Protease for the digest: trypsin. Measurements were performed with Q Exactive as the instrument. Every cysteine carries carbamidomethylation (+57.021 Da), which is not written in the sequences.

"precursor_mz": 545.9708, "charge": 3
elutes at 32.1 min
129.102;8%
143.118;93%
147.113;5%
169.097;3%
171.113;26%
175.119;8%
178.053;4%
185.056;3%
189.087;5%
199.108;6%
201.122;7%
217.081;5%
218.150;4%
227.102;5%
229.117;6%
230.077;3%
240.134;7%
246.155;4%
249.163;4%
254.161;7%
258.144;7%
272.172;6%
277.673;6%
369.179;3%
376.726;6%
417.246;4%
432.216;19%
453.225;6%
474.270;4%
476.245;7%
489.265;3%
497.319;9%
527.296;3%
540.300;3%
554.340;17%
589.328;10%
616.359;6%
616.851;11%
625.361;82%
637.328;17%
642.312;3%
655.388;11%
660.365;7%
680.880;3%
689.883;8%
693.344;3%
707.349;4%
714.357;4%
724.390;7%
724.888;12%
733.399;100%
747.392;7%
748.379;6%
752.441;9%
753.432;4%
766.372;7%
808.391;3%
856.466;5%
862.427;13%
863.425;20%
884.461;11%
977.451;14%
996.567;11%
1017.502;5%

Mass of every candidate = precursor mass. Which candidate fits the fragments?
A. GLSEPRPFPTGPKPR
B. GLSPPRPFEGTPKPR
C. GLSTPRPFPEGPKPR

Selected: A, GLSEPRPFPTGPKPR.

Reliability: almost certain
Interpreted peaks: {"175.119": "y_1", "272.172": "y_2", "497.319": "y_4", "249.163": "y_4++", "554.340": "y_5", "277.673": "y_5++", "655.388": "y_6", "752.441": "y_7", "376.726": "y_7++", "996.567": "y_9", "625.361": "y_11++", "689.883": "y_12++", "733.399": "y_13++", "489.265": "y_13+++", "171.113": "b_2", "258.144": "b_3", "884.461": "b_8", "254.161": "y_2-H2O", "616.359": "y_11-H2O++", "616.851": "y_11-NH3++", "680.880": "y_12-H2O++", "724.390": "y_13-H2O++", "724.888": "y_13-NH3++", "240.134": "b_3-H2O", "369.179": "b_4-H2O", "143.118": "a_2", "856.466": "a_8", "540.300": "p-NH3+++", "189.087": "internal SE-CO", "199.108": "internal PT", "201.122": "internal LS", "217.081": "internal SE", "227.102": "internal EP"}
Probable co-eluting peptide: IDDSALTEAR, charge 2, m/z 545.77; its peaks: b_2 229.117, y_2 246.155, y_4 476.245, y_5 589.328, y_6 660.365, y_8 862.427, y_9 977.451